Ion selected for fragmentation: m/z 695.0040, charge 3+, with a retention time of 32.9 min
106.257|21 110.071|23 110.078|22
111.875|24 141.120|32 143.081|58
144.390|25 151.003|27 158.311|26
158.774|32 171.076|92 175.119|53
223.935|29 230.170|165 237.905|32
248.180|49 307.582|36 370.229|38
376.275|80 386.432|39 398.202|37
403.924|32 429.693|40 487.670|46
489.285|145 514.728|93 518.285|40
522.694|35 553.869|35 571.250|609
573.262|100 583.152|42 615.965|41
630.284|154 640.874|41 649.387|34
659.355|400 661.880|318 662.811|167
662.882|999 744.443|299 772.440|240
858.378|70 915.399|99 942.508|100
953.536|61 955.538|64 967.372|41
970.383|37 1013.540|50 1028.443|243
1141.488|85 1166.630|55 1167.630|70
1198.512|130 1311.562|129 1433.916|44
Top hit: (tmt)-TGTP(ox)GLP(ox)GP(ox)P(ox)GPMGP(ox)P(ox)GDR
Match confidence: 0.70
Could also be: something else (prob. 0.30)
Ions assigned: 571.250 y11++; 659.355 b5; 744.443 a6; 1028.443 y10; 772.440 b6; 230.170 whole tag; 630.284 y6; 489.285 b3; 1198.512 y12; 1311.562 y13; 942.508 b8; 573.262 y5; 915.399 y9; 514.728 y10++; 171.076 internal P(ox)G; 1141.488 y11; 858.378 y8; 143.081 internal P(ox)G-CO; 175.119 y1; 429.693 y8++; 370.229 b2-H2O

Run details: Species sampled: Felis catus. Conditions of this sample: material: kidney cortex. Protein digestion was performed with trypsin. Instrument of acquisition: Orbitrap Fusion Lumos.